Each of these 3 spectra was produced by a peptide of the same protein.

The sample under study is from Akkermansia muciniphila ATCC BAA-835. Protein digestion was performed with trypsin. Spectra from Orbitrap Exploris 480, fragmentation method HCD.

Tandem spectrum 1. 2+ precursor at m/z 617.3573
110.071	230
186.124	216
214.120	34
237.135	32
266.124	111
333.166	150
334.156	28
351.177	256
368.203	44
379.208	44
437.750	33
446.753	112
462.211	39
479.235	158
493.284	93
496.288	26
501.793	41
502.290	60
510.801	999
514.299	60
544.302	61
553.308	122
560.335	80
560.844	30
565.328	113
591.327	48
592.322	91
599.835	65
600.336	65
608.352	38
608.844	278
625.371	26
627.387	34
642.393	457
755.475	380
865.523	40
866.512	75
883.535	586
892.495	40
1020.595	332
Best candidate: NVHQIPRLEK, probability 99%
Assignments: {"immonium H": 110.07, "a2": 186.12, "b2": 214.12, "int. VH": 237.14, "int. HQ": 266.12, "b3-H2O": 333.17, "b3": 351.18, "int. HQI": 379.21, "b4-NH3": 462.21, "b4": 479.24, "int. PRLE": 496.29, "y8-H2O++": 501.79, "y8-NH3++": 502.29, "y8++": 510.80, "b9++": 544.30, "y9++": 560.34, "b5": 592.32, "prec-H2O++": 608.35, "prec-NH3++": 608.84, "y5-NH3": 625.37, "y5": 642.39, "y6": 755.48, "y7-H2O": 865.52, "y7-NH3": 866.51, "y7": 883.54, "y8": 1020.60}

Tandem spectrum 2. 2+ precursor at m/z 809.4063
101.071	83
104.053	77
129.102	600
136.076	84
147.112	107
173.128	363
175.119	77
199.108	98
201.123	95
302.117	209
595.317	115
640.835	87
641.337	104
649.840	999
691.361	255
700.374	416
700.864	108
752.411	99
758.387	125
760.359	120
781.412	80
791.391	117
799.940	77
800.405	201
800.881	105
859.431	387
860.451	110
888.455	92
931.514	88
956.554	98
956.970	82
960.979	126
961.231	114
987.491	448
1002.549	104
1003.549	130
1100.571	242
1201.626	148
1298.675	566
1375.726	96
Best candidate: MSTPTLQTYYREK, probability 99%
Assignments: {"immonium Q": 101.07, "immonium M": 104.05, "y1-H2O": 129.10, "immonium Y": 136.08, "y1": 147.11, "int. TP": 199.11, "b3-H2O": 302.12, "y4": 595.32, "y10-H2O++": 640.84, "y10-NH3++": 641.34, "y10++": 649.84, "y11-H2O++": 691.36, "y11++": 700.37, "y5": 758.39, "prec-H2O++": 800.41, "prec-NH3++": 800.88, "y6": 859.43, "y7": 987.49, "y8": 1100.57, "y9": 1201.63, "y10": 1298.68}

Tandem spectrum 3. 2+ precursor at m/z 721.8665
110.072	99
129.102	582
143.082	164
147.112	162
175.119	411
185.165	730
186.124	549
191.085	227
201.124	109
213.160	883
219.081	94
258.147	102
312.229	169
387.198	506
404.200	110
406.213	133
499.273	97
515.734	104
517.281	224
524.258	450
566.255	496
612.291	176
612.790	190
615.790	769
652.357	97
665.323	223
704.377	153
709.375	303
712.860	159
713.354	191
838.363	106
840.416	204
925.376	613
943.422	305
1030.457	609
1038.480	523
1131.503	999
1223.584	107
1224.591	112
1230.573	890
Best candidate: IVVTSCMGKHPDR, probability 99%
Assignments: {"immonium H": 110.07, "y1": 175.12, "a2": 185.17, "int. GK": 186.12, "int. VT": 201.12, "b2": 213.16, "b3": 312.23, "y3": 387.20, "y9++": 515.73, "y4": 524.26, "y10++": 566.26, "y11++": 615.79, "y5": 652.36, "y12++": 665.32, "y6": 709.38, "prec-H2O++": 712.86, "prec-NH3++": 713.35, "y7": 840.42, "y8": 943.42, "y9": 1030.46, "y10": 1131.50, "y11": 1230.57}

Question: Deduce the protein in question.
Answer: Large ribosomal subunit protein uL5 (rplE, B2UQM3).

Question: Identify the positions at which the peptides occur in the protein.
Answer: MSTPTLQTYYREK (1-13), NVHQIPRLEK (26-35), IVVTSCMGKHPDR (36-48).

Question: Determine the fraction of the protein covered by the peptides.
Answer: Residue count: 36 covered of 193 total (19%).